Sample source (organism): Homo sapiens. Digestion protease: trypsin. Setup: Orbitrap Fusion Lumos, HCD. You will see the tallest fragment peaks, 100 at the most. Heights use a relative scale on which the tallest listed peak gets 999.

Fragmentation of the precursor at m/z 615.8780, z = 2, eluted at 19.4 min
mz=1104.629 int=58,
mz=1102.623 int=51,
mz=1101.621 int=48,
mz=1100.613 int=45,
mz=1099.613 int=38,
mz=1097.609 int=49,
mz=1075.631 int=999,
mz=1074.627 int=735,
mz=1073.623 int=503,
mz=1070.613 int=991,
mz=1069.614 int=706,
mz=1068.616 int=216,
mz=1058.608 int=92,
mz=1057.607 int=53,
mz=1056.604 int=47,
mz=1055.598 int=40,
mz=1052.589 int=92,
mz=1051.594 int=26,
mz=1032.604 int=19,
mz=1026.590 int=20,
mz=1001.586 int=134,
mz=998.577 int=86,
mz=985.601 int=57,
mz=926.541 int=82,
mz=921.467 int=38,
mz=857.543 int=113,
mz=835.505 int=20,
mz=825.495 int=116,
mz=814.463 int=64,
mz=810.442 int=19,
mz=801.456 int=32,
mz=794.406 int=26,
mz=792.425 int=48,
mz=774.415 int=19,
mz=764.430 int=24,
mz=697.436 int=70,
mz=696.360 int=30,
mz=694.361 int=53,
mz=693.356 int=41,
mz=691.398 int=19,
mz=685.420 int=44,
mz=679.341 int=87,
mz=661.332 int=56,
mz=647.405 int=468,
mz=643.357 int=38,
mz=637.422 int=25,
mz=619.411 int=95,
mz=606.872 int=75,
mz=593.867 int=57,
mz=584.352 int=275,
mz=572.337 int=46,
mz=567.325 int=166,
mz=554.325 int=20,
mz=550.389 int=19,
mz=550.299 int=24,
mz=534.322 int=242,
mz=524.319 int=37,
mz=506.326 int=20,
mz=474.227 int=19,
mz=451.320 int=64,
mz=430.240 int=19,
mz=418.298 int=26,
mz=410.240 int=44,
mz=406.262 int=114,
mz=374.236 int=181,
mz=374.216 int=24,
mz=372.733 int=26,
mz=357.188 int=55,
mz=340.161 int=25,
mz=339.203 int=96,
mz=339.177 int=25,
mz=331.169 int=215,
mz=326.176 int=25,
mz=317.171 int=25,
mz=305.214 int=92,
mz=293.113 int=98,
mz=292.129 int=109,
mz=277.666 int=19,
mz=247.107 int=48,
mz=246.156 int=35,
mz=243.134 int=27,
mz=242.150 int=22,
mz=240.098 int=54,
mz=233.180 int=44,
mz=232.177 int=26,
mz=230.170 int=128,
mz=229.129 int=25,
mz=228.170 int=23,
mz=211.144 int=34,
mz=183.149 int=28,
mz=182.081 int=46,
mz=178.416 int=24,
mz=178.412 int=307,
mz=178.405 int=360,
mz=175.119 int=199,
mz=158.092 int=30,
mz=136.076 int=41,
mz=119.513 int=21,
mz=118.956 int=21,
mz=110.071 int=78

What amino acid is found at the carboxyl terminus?
Arginine [R].

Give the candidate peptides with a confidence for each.
[TMTpro]-TQIPLQAR
Probability: 99%

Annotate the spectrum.
158.092 → y1-NH3+
175.119 → y1+
229.129 → y2-NH3+
246.156 → y2+
305.214 → whole tag
339.203 → int QIP
357.188 → y3-NH3+
374.216 → y3+
406.262 → b1+
410.240 → int PLQA
506.326 → a2+
534.322 → b2+
567.325 → y5-NH3+
584.352 → y5+
606.872 → precursor-H2O++
619.411 → a3+
647.405 → b3+
697.436 → y6+
825.495 → y7+
857.543 → b5+
985.601 → b6+

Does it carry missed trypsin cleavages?
Zero.